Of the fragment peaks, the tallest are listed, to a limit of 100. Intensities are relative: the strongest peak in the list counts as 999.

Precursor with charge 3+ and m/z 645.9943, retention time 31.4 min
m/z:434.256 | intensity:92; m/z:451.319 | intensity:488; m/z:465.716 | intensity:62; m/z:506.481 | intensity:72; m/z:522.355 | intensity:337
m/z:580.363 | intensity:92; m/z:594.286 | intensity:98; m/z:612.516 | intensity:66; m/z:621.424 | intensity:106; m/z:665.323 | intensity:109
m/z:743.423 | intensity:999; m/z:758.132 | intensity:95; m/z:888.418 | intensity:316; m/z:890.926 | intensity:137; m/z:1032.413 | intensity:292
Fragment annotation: 743.423 y(3), 451.319 y(1), 665.323 b(3), 594.286 b(2), 580.363 y(2), 434.256 b(1)
Candidate sequences:
* (tmtpro)-EC(cam)AARGEDYEK(tmtpro) (prob. 99%)
Molecular formula: C69[13C]14H132N18[15N]4O28S; Calculated mass: 1934.9653 Da; Share of listed intensity explained: 56%; Bonds covered: 6 of 10; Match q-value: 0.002; Protein: Pre-mRNA-splicing factor SYF2 (SYF2, O95926); Location: 87-97; Neutral mass: 1934.961 Da; Order taken from the database: A4-D8

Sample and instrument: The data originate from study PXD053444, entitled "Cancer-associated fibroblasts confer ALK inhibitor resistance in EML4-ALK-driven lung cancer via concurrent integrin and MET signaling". The origin of the sample is Homo sapiens. Recorded for this sample: run type: fraction series; extract: whole proteome (no phospho-enrichment); tmt channels: vehicle (DMSO) or ALK inhibitor (AL1), monoculture or coculture with fibroblasts, 4 replicates each; fraction: 05. Proteolysis was carried out with trypsin. Recorded on Q Exactive.